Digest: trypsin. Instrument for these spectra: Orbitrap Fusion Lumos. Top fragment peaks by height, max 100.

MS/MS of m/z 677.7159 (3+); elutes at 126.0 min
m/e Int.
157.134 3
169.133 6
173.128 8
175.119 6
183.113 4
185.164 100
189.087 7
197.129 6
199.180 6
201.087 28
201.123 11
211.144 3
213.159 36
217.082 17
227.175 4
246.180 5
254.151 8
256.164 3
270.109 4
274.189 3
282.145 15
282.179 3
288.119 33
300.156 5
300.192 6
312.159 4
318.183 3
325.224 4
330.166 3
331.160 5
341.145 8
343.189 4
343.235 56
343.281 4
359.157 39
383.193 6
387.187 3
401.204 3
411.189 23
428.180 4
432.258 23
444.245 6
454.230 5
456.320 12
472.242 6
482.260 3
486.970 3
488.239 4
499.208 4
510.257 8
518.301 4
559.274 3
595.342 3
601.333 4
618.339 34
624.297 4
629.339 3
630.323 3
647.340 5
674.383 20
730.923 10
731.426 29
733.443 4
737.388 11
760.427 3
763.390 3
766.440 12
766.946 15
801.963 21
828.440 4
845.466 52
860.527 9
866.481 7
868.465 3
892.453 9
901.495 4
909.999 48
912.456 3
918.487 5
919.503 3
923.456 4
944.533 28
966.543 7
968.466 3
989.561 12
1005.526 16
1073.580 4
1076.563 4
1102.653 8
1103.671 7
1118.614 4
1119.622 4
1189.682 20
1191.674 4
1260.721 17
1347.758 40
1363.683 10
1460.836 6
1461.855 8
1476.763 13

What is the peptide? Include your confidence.
VLSEAAISASLEKFEIPVK (confident, 99%)

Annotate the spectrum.
  169.133 int PV-CO
  173.128 int LS-CO
  183.113 int LS-H2O
  185.164 a2
  189.087 int SE-CO
  197.129 int PV
  201.087 int EA
  201.123 int LS
  211.144 int IP
  213.159 b2
  217.082 int SE
  246.180 y2
  256.164 int AAI
  270.109 int SEA-H2O
  282.179 b3-H2O
  288.119 int SEA
  300.192 b3
  325.224 y3-H2O
  330.166 int LSE
  343.235 y3
  359.157 int SEAA
  401.204 int LSEA
  456.320 y4
  482.260 b5-H2O
  518.301 int LEKF
  595.342 y10²⁺
  674.383 y12²⁺
  730.923 y13²⁺
  766.440 y14²⁺
  766.946 y14²⁺+i
  801.963 y15²⁺
  860.527 y7
  866.481 y16²⁺
  901.495 y17-NH3²⁺
  909.999 y17²⁺
  966.543 y18²⁺
  989.561 y8
  1102.653 y9
  1189.682 y10
  1260.721 y11
  1347.758 y12
  1460.836 y13

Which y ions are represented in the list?
y2, y3, y4, y7, y8, y9, y10, y11, y12, y13, y14, y15, y16, y17 and y18.

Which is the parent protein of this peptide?
Fatty acid CoA ligase Acsl3 (ACSL3, O95573), residues 661 to 679.